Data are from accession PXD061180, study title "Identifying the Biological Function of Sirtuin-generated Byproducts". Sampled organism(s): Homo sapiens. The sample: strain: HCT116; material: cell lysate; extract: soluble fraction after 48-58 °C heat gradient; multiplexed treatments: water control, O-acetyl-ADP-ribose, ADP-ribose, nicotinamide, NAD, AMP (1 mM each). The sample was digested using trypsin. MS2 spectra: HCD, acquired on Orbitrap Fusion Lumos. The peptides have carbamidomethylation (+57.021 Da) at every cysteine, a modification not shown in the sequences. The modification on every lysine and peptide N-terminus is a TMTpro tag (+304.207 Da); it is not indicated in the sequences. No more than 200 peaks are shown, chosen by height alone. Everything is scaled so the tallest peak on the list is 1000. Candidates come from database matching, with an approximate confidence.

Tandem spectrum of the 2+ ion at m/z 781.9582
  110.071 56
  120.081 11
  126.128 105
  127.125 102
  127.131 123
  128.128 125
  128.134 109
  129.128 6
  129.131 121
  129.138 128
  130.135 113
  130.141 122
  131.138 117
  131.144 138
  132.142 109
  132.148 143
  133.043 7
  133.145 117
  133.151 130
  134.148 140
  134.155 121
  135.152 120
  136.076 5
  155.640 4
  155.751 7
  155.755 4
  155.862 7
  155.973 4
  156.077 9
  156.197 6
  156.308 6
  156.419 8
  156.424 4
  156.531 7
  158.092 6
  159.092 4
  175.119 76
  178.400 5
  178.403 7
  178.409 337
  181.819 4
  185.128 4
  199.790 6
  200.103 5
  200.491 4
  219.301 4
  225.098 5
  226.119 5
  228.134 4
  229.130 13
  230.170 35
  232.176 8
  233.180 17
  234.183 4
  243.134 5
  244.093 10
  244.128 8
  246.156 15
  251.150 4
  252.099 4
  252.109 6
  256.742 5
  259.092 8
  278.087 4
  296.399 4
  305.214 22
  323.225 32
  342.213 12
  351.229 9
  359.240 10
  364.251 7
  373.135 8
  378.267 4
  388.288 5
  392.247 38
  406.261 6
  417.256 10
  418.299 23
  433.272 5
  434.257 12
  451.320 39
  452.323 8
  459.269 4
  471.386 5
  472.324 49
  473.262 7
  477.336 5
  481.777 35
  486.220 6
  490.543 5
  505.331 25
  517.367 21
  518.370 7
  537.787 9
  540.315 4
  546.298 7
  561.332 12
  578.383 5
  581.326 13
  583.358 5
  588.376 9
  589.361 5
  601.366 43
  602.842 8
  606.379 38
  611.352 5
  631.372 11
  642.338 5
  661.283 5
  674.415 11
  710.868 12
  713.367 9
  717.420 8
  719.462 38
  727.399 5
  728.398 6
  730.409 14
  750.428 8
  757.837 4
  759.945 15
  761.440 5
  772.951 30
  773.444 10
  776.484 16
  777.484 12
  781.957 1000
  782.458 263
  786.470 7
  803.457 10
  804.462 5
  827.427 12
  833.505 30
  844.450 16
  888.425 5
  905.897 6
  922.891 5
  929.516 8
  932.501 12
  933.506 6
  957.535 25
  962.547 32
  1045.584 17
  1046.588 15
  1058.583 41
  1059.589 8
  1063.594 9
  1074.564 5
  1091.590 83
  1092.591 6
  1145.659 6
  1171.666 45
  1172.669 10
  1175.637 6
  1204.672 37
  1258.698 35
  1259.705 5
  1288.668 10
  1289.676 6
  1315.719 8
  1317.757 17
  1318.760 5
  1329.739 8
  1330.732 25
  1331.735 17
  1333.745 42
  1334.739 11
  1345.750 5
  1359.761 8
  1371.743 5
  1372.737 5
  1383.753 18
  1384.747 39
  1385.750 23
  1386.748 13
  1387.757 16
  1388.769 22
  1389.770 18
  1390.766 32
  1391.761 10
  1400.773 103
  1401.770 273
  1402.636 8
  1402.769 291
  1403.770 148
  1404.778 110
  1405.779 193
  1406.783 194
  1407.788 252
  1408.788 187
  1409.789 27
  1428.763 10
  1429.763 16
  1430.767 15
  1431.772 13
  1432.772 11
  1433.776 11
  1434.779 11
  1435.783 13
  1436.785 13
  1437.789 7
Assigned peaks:
175.119 y1 +R
246.156 y2 +A
359.240 y3 +L
472.324 y4 +I
601.366 y5 +E
730.409 y6 +E
844.450 y7 +N
957.535 y8 +L
1058.583 y9 +T
1171.666 y10 +L
392.247 b1 +S
505.331 b2 +L
606.379 b3 +T
719.462 b4 +L
833.505 b5 +N
962.547 b6 +E
1091.590 b7 +E
1204.672 b8 +I
1317.757 b9 +L
158.092 y1-NH3
229.130 y2-NH3
342.213 y3-NH3
583.358 y5-H2O
827.427 y7-NH3
1074.564 b7-NH3
364.251 a1
477.336 a2
578.383 a3
1063.594 a7
772.951 parent-H2O^2+
781.957 parent^2+
373.135 internal NEE
486.220 internal LNEE
305.214 whole tag
126.128 reporter
127.125 reporter
127.131 reporter
128.128 reporter
128.134 reporter
129.128 reporter
129.131 reporter
129.138 reporter
130.135 reporter
130.141 reporter
131.138 reporter
131.144 reporter
132.142 reporter
132.148 reporter
133.145 reporter
133.151 reporter
134.148 reporter
134.155 reporter
135.152 reporter
782.458 parent^2+ iso1
1059.589 y9 iso1
1092.591 b7 iso1
1172.669 y10 iso1
1318.760 b9 iso1
Hits:
1) SLTLNEEILAR, 99%
Modified residues: only the fixed ones; Chemical formula: C62[13C]7H120N16[15N]2O22; Matched intensity: 55%; Protein: Calpain-2 catalytic subunit (CAPN2, P17655); Location: 113-123; Protein's organism: Homo sapiens; Cleavage: one end was not made by the enzyme